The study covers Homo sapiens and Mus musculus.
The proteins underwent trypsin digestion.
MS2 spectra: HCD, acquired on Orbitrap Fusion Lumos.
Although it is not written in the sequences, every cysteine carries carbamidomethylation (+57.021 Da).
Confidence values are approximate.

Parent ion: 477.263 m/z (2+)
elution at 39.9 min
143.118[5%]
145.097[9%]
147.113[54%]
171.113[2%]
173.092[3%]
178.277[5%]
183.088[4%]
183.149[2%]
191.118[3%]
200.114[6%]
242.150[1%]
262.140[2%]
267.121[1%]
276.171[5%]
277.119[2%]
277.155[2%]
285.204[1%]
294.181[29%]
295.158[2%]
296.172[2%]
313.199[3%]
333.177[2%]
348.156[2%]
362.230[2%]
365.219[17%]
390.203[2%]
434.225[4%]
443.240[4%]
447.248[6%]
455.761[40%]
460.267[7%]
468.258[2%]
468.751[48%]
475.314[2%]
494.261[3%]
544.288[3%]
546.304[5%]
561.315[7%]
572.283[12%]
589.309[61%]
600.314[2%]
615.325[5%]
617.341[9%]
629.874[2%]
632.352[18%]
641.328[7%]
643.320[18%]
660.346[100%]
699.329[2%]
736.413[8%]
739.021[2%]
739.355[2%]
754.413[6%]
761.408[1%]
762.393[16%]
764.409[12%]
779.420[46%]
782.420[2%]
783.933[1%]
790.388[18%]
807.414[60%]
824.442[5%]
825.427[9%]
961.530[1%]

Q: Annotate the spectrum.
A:
660.346	b_5
589.309	b_4
807.414	b_6
147.113	y_1
468.751	p-NH3²⁺
779.420	a_6
294.181	y_2
643.320	b_5-NH3
790.388	b_6-NH3
632.352	a_5
365.219	y_3
572.283	b_4-NH3
460.267	b_3
641.328	y_5
561.315	a_4
200.114	b_1
754.413	y_6
276.171	y_2-H2O
443.240	b_3-NH3
494.261	y_4
313.199	b_2
468.258	p-H2O²⁺
296.172	b_2-NH3
390.203	int(IFE)
277.119	int(FE)
277.155	y_2-NH3
295.158	b_4²⁺
348.156	int(FEA)
285.204	a_2

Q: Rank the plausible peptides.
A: [Carbamyl]-RIFEAFK [highly likely]